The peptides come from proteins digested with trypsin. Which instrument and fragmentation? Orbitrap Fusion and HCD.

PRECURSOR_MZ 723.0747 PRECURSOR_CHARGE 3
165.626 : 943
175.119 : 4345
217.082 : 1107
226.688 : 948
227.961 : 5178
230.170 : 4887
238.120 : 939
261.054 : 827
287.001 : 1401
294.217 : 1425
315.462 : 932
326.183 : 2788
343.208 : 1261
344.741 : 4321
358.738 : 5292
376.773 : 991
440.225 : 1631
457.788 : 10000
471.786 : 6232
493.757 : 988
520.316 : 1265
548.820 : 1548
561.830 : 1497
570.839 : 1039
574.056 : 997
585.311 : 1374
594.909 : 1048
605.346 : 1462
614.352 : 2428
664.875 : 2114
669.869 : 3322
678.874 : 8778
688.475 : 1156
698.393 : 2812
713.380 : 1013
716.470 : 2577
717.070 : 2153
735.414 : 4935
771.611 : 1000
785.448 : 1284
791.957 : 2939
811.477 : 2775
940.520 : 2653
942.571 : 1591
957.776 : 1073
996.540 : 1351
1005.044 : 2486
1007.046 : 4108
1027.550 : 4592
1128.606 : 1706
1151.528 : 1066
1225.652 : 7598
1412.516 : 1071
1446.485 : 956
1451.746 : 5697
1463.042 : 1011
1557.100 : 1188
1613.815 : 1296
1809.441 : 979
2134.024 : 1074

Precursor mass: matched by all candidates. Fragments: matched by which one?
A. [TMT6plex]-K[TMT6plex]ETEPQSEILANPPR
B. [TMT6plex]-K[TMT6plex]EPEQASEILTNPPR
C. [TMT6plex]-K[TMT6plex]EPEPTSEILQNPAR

Candidate C, [TMT6plex]-K[TMT6plex]EPEPTSEILQNPAR. Matched b and y fragment ions: 6 for A, 8 for B and 21 for C.

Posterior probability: 99%
Marked peaks: 175.12 [y1 +R], 343.21 [y3 +PA], 585.31 [y5 +QN], 698.39 [y6 +L], 811.48 [y7 +I], 940.52 [y8 +E], 1027.55 [y9 +S], 1128.61 [y10 +T], 1225.65 [y11 +P], 1451.75 [y13 +PE], 294.22 [b1^2+ +[TMT6plex]-K[TMT6plex]], 716.47 [b2 +E], 358.74 [b2^2+], 942.57 [b4 +PE], 471.79 [b4^2+], 520.32 [b5^2+ +P], 570.84 [b6^2+ +T], 614.35 [b7^2+ +S], 678.87 [b8^2+ +E], 735.41 [b9^2+ +I], 791.96 [b10^2+ +L], 326.18 [y3-NH3], 440.23 [y4-NH3], 561.83 [b6-H2O^2+], 605.35 [b7-H2O^2+], 669.87 [b8-H2O^2+], 688.48 [a2], 717.07 [precursor-H2O^3+], 217.08 [internal-SE], 230.17 [cleaved tag]